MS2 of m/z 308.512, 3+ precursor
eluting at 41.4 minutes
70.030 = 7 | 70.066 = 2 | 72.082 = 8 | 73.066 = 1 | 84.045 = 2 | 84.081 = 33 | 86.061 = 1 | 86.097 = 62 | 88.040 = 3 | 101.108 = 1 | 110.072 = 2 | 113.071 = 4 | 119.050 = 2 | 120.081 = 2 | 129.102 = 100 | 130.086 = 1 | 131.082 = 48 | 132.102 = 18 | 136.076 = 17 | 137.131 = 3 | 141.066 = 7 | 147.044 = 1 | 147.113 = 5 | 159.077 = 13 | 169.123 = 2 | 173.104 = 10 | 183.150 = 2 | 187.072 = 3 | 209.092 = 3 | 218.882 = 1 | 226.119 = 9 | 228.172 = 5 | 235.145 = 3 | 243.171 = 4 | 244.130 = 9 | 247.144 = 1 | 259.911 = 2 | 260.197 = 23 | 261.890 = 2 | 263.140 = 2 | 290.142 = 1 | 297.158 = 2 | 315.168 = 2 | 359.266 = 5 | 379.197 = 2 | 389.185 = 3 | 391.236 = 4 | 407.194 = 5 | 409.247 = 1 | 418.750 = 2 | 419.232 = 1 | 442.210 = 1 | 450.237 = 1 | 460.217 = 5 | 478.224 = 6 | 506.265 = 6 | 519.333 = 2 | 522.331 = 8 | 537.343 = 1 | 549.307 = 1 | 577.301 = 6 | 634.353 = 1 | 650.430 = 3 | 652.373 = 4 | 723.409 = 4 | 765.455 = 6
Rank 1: SADKYVKI
Estimated probability: 0.99
Lower-ranked matches: nothing close
Elemental formula: C42H70N10O13; Calculated mass: 922.5124 Da; Intensity explained: 60%; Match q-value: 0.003; Protein match: Periodic tryptophan protein 1 homolog (PWP1, Q13610); Taxon: Homo sapiens; Neutral mass: 922.514 Da; Residues the ladder does not order: none
Interpreted peaks:
132.102 → y1
260.197 → y2
359.266 → y3
522.331 → y4
650.430 → y5
765.455 → y6
418.750 → y7²⁺
159.077 → b2
243.171 → y2-NH3
141.066 → b2-H2O
131.082 → a2
187.072 → internal-AD
228.172 → internal-VK
235.145 → internal-YV-CO
244.130 → internal-DK
263.140 → internal-YV
315.168 → internal-ADK
391.236 → internal-KYV
407.194 → internal-DKY
506.265 → internal-DKYV
519.333 → internal-KYVK
72.082 → immonium V
84.081 → immonium K-NH3
86.097 → immonium L/I
88.040 → immonium D
101.108 → immonium K
136.076 → immonium Y

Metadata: Sample source (organism): Homo sapiens. Sample details: extract: MHC class I immunoprecipitated peptides. Digestion enzyme: none used. Instrument | orbitrap.